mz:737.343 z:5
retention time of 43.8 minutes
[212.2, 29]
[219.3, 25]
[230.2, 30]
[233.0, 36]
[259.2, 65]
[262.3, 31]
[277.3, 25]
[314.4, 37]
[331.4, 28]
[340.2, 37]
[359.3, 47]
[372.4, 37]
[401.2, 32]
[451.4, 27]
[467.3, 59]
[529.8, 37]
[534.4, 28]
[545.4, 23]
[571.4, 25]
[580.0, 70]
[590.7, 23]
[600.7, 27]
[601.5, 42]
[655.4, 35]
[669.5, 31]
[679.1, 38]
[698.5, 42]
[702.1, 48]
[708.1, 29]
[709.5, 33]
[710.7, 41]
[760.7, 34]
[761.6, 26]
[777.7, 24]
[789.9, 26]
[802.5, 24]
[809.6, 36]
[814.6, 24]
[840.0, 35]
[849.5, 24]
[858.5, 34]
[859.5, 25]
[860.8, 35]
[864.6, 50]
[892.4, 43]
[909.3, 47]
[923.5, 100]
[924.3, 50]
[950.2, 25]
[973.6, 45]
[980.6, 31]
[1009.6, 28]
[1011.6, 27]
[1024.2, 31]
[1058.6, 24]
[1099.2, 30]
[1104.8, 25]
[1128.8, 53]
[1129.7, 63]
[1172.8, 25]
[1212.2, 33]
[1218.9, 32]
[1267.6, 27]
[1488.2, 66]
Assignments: y2 = 233.0; b3 = 709.5; b5-H2O or b15 2+ = 849.5; y7 = 802.5
Possible sequences:
1. (+304.21)-LYQSAGGM(+15.99)PGGM(+15.99)PGGFPGGGAPPSGGASSGPTIEEVD	toss-up

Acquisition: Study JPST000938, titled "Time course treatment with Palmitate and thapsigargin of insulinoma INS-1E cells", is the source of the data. Source organism: Rattus rattus. Recorded for this sample: material: INS-1E insulinoma cells; strain: INS-1E. Cleavage enzyme: trypsin. The spectra come from LTQ Orbitrap Velos, and fragmentation was by CID. The fragment scans are low resolution (about ±0.5 m/z).